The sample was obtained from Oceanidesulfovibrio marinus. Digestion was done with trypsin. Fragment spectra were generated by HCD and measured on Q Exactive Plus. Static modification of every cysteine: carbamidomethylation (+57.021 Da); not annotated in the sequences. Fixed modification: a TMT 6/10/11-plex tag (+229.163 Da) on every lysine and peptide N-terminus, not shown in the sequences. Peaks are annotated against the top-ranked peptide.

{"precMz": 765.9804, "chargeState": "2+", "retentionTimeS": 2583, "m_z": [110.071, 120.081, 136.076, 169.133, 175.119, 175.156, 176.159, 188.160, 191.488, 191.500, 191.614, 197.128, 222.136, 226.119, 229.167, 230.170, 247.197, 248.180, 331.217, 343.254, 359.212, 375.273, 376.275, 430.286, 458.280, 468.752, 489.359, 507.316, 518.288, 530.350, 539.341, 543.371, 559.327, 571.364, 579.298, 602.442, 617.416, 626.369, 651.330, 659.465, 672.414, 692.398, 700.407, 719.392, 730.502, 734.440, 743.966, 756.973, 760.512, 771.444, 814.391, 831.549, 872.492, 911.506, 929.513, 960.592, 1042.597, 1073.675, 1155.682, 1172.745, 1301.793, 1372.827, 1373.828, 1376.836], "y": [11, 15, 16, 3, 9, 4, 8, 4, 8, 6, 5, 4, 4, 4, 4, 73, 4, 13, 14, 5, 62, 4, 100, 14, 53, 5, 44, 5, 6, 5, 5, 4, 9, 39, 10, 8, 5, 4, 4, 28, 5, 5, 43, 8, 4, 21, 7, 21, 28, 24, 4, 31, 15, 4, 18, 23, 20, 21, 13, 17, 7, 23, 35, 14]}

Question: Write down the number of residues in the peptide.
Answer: Number of residues: 10.

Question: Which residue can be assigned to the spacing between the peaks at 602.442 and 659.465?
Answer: Observed difference: 57.023. Matching residue: glycine (G). Residue mass: 57.021.

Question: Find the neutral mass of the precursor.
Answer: From (m/z − 1.00728) × 2 we get 1529.946 Da.

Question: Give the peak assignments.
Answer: [(230.170, "tag ion"), (331.217, "a1"), (359.212, "b1"), (376.275, "y1"), (430.286, "a2"), (458.280, "b2"), (489.359, "y2"), (543.371, "a3"), (571.364, "b3"), (602.442, "y3"), (659.465, "y4"), (672.414, "a4"), (700.407, "b4"), (756.973, "p-H2O²⁺"), (760.512, "y5"), (771.444, "b5"), (831.549, "y6"), (872.492, "b6"), (911.506, "b7-H2O"), (929.513, "b7"), (960.592, "y7"), (1042.597, "b8"), (1073.675, "y8"), (1155.682, "b9"), (1172.745, "y9")]

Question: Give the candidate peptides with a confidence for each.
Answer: EVLEATGIIK (very high)

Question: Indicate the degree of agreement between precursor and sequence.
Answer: Against the calculated m/z of 765.9790, the error is +1.8 ppm.

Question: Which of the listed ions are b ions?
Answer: b1, b2, b3, b4, b5, b6, b7, b8 and b9.